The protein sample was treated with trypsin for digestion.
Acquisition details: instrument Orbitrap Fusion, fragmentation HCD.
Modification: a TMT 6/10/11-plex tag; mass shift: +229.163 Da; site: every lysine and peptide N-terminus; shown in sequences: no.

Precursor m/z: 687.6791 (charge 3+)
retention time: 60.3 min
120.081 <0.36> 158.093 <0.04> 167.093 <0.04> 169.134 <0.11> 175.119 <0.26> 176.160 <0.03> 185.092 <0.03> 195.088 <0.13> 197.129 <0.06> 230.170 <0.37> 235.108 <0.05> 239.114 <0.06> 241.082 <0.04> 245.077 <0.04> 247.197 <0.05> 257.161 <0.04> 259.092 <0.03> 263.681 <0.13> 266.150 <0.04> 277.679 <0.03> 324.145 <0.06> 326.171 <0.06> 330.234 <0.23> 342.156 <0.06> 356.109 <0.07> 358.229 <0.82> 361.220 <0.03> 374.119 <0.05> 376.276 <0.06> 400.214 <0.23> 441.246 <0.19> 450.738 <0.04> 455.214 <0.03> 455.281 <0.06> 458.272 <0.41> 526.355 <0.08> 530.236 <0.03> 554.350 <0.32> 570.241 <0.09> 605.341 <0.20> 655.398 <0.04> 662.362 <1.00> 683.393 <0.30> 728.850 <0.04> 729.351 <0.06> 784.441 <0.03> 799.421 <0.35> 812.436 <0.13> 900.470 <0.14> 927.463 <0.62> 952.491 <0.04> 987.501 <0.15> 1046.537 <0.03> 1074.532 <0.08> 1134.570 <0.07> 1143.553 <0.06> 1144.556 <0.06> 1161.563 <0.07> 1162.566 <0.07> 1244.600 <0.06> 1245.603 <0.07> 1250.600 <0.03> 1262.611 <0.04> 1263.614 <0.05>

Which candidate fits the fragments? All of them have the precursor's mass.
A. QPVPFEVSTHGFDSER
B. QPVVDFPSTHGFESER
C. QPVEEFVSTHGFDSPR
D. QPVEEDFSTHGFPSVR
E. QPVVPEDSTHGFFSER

Choose D, QPVEEDFSTHGFPSVR. Matches (b and y ions) = 4 for A, 4 for B, 6 for C, 21 for D and 4 for E.

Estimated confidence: confident, 99%
Peak labels:
ion	m/z
immonium F	120.081
y1-NH3	158.093
HG-CO internal	167.093
PV-CO internal	169.134
y1	175.119
PS internal	185.092
HG internal	195.088
PV internal	197.129
tag ion	230.170
FS internal	235.108
TH internal	239.114
EE-H2O internal	241.082
ED internal	245.077
y2-NH3	257.161
EE internal	259.092
PVE internal	326.171
a1	330.234
HGF internal	342.156
EED-H2O internal	356.109
b1	358.229
y3	361.220
EED internal	374.119
y7^2	400.214
y4-NH3	441.246
y8^2	450.738
PVEE internal	455.214
b2	455.281
y4	458.272
a3	526.355
b3	554.350
PVEED internal	570.241
y5	605.341
a4	655.398
y6	662.362
b4	683.393
b11^2	728.850
b11^2 13C	729.351
a5	784.441
y7	799.421
b5	812.436
y8	900.470
b6	927.463
y9	987.501
a7	1046.537
b7	1074.532
y10	1134.570
b8-H2O	1143.553
b8-H2O 13C	1144.556
b8	1161.563
b8 13C	1162.566
b9-H2O	1244.600
b9-H2O 13C	1245.603
b9	1262.611
b9 13C	1263.614